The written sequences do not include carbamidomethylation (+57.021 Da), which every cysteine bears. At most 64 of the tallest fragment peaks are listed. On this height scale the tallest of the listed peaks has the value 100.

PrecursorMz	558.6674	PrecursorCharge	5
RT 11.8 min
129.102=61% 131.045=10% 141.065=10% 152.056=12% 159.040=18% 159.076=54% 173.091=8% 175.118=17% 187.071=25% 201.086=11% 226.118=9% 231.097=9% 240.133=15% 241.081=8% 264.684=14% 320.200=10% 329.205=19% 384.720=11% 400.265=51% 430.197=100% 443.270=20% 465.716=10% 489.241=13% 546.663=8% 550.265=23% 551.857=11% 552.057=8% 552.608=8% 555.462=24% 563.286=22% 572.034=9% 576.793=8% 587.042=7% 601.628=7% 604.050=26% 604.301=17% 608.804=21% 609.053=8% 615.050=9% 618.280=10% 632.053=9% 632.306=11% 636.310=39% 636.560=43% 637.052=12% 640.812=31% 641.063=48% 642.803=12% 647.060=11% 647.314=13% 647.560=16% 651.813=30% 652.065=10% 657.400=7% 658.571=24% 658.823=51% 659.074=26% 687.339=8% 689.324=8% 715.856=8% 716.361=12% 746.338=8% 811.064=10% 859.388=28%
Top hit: (carb)-DAEENKKEDKEKEEEEEEKPKR - 0.98
Theoretical neutral mass: 2788.2999 Da
Organism: Homo sapiens
Stretches of unproven order: A2-E3, E4-K6, K7-E8, K10-E11, P20-K21
Annotation: y(1) = 175.118 | y(3) = 400.265 | y(4)^2 = 264.684 | y(5) = 657.400 | y(5)^2 = 329.205 | y(10)^2 = 651.813 | y(11)^2 = 715.856 | y(13)^3 = 563.286 | y(14)^3 = 601.628 | y(16)^3 = 687.339 | y(19)^3 = 811.064 | b(1) = 159.040 | y(5)-18^2 = 320.200 | y(6)-18^2 = 384.720 | y(10)-18^2 = 642.803 | a(1) = 131.045 | y(11)^2 13C = 716.361

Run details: The biological source of the sample is Homo sapiens. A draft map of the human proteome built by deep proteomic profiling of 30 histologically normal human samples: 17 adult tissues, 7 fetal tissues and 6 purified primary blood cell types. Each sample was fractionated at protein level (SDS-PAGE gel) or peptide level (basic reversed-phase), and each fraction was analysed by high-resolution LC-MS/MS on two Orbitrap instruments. Experimental condition: clinical group: histologically normal; time: fetal; material: testis; extract: basic reversed-phase peptide fractionation; method: basic reversed-phase fractionation, LTQ Orbitrap Elite; fraction: 19. The enzyme used for digestion was trypsin. How were the ions fragmented? By HCD.